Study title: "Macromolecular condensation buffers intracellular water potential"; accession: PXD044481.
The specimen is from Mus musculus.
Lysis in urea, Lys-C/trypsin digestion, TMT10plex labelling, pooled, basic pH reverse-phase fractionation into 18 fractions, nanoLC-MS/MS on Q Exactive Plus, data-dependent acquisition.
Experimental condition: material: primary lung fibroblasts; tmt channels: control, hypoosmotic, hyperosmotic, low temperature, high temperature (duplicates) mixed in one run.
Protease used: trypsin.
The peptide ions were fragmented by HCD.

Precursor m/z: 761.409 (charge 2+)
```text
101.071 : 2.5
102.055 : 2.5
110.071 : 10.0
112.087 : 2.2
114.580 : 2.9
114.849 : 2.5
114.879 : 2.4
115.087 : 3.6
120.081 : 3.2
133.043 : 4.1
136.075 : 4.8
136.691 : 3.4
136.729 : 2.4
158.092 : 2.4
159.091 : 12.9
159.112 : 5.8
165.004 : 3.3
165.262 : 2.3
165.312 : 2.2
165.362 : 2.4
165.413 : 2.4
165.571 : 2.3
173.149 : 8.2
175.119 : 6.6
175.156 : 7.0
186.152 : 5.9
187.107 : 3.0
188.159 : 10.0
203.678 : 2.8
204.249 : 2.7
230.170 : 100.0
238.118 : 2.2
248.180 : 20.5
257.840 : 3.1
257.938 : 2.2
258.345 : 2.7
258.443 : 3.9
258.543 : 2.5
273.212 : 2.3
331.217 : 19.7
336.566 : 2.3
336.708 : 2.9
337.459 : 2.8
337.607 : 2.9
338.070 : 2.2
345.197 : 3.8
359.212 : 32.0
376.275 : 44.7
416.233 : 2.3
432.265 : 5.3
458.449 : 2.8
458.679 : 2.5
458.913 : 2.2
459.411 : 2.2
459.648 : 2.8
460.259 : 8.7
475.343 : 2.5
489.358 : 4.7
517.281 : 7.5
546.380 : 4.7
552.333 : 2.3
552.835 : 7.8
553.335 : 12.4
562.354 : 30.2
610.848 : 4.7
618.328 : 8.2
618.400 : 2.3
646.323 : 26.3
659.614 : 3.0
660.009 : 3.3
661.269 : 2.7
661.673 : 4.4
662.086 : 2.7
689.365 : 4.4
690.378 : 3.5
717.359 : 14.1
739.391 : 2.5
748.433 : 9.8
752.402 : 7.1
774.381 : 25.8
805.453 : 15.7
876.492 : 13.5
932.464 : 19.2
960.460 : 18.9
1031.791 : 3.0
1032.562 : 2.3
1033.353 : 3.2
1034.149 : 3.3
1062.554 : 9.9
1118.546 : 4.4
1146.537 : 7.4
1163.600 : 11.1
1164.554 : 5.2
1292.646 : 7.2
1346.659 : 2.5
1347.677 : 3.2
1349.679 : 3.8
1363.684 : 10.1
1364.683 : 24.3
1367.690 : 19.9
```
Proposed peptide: [TMT6plex]-ETGEAGWWK[TMT6plex] (almost certain)
Mods: a TMT 6/10/11-plex tag on the N-terminus and a TMT 6/10/11-plex tag on K9
Calculated monoisotopic mass: 1520.8029 Da
Explained intensity: 58%
Bond coverage: 8 of 8
Taxon: Mus musculus
Measured neutral mass: 1520.803 Da
Residues whose order the peaks leave open: none
Annotated peaks: imm(E) at 102.055 | imm(W) at 159.091 | cleaved tag at 230.170 | a1 at 331.217 | b1 at 359.212 | y1 at 376.275 | a2 at 432.265 | b2 at 460.259 | b3 at 517.281 | y2 at 562.354 | a4 at 618.328 | b4 at 646.323 | a5 at 689.365 | b5 at 717.359 | y3 at 748.433 | p-H2O^2 at 752.402 | b6 at 774.381 | y4 at 805.453 | y5 at 876.492 | a7 at 932.464 | b7 at 960.460 | y7 at 1062.554 | a8 at 1118.546 | b8 at 1146.537 | y8 at 1163.600